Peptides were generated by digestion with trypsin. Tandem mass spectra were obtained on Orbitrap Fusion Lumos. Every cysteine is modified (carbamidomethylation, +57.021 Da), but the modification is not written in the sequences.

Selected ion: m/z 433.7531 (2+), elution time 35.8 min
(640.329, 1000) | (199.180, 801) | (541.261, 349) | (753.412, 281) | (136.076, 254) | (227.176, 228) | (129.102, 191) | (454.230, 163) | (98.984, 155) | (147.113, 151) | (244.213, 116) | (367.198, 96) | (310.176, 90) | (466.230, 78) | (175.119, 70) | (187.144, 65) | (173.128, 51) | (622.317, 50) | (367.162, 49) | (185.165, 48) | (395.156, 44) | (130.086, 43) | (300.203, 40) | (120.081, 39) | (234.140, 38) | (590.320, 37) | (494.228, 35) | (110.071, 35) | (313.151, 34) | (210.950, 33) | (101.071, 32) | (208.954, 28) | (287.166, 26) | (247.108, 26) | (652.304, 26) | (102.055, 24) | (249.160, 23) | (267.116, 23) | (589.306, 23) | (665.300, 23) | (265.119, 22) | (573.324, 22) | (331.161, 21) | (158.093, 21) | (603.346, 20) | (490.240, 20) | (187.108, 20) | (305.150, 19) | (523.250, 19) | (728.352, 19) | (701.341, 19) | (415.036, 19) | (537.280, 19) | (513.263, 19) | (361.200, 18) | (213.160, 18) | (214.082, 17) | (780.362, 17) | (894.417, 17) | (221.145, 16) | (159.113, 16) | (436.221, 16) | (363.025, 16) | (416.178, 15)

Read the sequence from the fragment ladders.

Converting the precursor at m/z 433.7531 (2+) to neutral mass gives 865.492 Da.

y series read C-terminus first; origin at water plus a proton (19.018):
y1 147.113: +128.095 = K
y2 310.176: +163.063 = Y
y3 367.198: +57.022 = G
y4 454.230: +87.032 = S
y5 541.261: +87.031 = S
y6 640.329: +99.068 = V
y7 753.412: +113.083 = L/I
Gap between the last y ion and the whole peptide (MH+): 113.09 = L/I

The match is the peptide IIVSSGYK. Its calculated mass is 865.491 Da. The ladders do not distinguish L from I.

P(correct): 0.99
Fragment annotation:
147.113  y1
310.176  y2
367.198  y3
454.230  y4
541.261  y5
640.329  y6
753.412  y7
227.176  b2
129.102  y1-18
130.086  y1-17
436.221  y4-18
523.250  y5-18
622.317  y6-18
199.180  a2
159.113  internal-VS-28
185.165  internal-IV-28
187.108  internal-VS
213.160  internal-IV
331.161  internal-VSSG
395.156  internal-SSGY
136.076  imm. Y